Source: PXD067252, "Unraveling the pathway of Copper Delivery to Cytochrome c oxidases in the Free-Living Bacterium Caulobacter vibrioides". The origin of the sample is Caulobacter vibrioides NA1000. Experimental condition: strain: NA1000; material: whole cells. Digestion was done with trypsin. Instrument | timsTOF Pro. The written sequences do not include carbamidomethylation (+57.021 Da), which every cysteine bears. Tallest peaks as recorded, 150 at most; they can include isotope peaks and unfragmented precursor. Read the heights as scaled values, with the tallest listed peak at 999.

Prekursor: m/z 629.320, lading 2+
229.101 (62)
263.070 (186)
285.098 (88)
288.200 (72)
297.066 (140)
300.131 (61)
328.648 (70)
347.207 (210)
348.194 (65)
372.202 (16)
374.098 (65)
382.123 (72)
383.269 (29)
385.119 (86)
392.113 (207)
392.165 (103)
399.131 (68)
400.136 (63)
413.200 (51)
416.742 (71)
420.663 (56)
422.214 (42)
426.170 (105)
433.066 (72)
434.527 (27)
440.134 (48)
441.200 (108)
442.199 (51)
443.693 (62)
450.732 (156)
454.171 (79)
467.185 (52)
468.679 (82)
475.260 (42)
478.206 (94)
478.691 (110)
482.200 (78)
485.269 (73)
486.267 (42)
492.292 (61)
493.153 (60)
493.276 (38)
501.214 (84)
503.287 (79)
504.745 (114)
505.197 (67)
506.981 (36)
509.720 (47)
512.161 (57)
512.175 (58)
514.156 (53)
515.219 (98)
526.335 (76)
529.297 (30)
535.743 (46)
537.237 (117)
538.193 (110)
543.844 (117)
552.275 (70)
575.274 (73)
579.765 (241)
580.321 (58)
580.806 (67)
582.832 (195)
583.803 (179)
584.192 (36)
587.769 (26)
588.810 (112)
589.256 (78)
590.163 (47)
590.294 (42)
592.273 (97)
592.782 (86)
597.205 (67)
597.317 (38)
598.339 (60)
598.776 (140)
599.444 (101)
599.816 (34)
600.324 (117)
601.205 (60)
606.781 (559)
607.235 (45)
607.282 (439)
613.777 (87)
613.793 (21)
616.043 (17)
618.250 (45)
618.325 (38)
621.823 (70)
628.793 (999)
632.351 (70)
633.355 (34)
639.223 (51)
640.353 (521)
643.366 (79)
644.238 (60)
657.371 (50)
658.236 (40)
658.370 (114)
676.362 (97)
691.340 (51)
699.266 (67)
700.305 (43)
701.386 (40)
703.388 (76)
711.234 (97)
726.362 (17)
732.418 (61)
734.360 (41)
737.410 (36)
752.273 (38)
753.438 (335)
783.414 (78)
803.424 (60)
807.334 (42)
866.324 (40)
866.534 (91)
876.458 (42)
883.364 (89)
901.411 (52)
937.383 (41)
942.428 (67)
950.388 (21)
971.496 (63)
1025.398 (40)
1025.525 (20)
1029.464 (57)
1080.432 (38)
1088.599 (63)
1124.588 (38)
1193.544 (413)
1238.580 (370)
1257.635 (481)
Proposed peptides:
#1 M[Oxidation]DEIIHQSLR | 99%
PTMs: oxidation on M1 | Molecular formula: C52H88N16O18S | Theoretical neutral mass: 1256.6183 Da | Organism: Caulobacter vibrioides | Observed mass: 1256.625 Da | Residues the ladder does not order: M1-D2, H6-S8, L9-R10
Assigned peaks: b2 at 263.070, y2 at 288.200, b3-H2O at 374.098, b3 at 392.113, b4-CH4SO at 441.200, b4-CH4SO iso1 at 442.199, b4 at 505.197, parent-CH4SO²⁺ at 597.317, y5 at 640.353, b6-CH4SO at 691.340, y6 at 753.438, parent at 1257.635